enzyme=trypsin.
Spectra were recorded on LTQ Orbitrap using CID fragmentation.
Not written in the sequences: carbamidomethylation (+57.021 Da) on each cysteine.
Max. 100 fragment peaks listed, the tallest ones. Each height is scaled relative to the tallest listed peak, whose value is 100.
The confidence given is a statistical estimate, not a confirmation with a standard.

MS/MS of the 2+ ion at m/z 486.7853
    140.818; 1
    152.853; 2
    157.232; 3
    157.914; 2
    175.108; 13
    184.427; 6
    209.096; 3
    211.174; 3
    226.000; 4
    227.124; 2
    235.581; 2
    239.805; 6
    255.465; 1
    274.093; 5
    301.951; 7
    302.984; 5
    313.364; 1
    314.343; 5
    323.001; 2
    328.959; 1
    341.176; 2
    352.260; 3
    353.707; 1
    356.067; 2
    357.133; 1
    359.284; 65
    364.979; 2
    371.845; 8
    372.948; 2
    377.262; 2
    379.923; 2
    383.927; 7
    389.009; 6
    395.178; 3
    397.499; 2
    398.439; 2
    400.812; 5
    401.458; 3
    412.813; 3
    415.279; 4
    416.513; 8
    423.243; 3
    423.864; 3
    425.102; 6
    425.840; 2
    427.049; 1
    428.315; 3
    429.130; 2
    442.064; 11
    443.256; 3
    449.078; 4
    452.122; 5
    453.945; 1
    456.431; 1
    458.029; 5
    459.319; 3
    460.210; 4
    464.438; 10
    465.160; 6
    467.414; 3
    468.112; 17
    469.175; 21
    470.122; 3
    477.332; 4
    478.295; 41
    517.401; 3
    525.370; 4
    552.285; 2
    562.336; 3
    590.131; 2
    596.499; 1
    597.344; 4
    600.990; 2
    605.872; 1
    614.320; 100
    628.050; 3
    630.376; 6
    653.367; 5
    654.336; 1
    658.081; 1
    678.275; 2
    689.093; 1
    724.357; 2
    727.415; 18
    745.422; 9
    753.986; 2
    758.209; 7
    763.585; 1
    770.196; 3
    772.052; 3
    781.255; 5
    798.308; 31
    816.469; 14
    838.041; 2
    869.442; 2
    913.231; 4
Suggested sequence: RAAVTDIAR
Estimated confidence: 0.65
Lower-ranked matches: none in contention
Precursor neutral mass: 971.556 Da
Explained peaks:
- 614.320: b6
- 727.415: b7
- 745.422: y7
- 816.469: y8